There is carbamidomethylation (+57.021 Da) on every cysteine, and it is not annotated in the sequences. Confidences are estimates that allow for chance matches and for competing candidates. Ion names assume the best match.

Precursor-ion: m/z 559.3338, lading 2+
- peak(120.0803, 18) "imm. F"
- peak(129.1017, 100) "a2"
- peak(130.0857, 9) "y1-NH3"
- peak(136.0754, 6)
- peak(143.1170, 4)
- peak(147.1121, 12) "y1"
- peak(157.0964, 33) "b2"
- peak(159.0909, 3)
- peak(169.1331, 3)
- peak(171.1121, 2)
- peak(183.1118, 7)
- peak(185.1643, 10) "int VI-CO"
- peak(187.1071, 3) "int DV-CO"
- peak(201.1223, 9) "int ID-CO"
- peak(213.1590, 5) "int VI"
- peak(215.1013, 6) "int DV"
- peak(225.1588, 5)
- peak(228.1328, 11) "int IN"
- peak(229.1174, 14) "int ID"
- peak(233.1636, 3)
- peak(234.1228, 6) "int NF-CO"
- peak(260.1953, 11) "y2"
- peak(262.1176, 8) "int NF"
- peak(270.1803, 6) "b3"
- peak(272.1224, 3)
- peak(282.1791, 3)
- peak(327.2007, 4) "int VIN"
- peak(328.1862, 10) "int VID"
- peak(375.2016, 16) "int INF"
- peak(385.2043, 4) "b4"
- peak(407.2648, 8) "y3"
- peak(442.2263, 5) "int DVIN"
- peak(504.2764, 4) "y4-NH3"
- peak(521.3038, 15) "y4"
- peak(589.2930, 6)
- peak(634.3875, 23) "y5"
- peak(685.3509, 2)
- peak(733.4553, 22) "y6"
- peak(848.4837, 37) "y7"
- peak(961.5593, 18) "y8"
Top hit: GVIDVINFLK - 99%
PTMs: none; Molecular formula: C53H88N12O14; Theoretical neutral mass: 1116.6543 Da; Mass error: -1.1 ppm; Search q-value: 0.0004; Residues whose order the peaks leave open: G1-V2

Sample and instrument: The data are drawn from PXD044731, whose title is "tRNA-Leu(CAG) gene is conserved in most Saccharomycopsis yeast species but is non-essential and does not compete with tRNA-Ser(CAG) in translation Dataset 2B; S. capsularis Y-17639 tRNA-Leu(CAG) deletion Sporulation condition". Sample species: Saccharomycopsis capsularis. Cells scraped from YM agar after 24 days; Preomics iST lysis, LysC/trypsin digestion, optional iST fractionation; C18 nanoLC (60 or 180 min gradient) on Q Exactive, data-dependent top-12 HCD. Experimental condition: strain: NRRL Y-17639; genotype: tRNA-Leu(CAG) deletion; material: cells; treatment: sporulation condition; medium: YM agar; time: 24 days at 25 °C. Digestion protease: trypsin. Recorded on Q Exactive. Processing: isotope clusters collapsed and converted to charge 1; other peaks left as measured.